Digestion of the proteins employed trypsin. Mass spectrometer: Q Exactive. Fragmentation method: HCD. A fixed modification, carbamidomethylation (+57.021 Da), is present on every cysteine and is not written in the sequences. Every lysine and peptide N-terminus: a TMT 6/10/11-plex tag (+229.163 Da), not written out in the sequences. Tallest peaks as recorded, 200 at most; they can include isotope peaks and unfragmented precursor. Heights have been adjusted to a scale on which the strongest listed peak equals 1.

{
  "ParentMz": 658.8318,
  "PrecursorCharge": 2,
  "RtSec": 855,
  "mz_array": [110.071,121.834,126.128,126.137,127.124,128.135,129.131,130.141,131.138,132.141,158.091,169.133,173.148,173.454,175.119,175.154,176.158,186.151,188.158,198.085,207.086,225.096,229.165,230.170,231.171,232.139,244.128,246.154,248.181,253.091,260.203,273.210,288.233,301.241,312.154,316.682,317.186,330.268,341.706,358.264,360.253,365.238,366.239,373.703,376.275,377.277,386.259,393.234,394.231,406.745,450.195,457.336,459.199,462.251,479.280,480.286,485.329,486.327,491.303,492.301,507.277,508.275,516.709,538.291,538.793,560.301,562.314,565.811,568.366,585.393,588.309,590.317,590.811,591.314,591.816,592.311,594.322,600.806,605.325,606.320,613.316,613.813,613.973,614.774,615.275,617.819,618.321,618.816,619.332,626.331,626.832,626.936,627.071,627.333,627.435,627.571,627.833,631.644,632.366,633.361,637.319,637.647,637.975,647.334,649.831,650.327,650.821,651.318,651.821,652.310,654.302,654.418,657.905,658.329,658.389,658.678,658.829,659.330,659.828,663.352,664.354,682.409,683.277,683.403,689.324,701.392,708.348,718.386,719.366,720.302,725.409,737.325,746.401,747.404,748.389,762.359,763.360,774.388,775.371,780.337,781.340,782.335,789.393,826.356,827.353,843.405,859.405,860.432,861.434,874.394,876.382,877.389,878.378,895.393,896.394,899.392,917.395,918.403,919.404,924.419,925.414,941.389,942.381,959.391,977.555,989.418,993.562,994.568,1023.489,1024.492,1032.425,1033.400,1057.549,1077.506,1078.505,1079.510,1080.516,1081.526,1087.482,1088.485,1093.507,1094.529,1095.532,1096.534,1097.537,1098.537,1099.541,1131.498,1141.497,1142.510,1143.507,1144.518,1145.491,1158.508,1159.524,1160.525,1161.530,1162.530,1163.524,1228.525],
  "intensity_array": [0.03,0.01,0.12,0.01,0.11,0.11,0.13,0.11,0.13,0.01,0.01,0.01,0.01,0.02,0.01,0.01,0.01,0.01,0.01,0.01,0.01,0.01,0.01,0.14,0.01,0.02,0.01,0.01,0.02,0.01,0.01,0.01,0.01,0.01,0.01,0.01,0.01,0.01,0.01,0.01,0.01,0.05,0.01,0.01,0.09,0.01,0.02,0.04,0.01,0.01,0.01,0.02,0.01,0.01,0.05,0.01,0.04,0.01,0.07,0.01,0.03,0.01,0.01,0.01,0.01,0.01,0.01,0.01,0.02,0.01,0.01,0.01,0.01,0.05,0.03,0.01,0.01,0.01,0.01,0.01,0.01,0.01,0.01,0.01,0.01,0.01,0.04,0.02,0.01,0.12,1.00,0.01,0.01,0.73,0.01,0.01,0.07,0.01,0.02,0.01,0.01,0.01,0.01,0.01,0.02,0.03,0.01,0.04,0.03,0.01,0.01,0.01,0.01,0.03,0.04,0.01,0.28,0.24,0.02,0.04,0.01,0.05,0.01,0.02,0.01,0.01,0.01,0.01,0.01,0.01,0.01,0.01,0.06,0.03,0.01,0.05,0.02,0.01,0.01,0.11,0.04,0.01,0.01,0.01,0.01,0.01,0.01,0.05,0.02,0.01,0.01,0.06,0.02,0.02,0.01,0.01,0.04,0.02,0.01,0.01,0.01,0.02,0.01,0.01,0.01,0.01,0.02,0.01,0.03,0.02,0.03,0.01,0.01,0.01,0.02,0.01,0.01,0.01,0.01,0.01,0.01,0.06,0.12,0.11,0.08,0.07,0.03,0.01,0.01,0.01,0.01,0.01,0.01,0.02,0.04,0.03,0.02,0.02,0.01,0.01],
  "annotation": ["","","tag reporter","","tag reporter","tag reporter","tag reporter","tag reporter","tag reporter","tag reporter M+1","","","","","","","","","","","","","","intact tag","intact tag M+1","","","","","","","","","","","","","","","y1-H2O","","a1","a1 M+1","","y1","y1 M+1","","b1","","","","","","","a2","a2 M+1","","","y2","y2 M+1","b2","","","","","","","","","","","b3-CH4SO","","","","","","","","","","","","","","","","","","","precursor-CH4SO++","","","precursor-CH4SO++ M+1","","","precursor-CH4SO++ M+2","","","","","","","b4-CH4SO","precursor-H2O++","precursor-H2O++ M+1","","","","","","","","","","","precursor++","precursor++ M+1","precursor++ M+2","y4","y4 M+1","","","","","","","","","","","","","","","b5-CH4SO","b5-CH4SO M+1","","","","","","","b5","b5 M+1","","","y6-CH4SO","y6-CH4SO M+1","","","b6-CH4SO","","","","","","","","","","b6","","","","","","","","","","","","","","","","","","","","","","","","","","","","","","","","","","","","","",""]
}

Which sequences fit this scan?
YNM(+15.99)GDDK
P(correct): 99%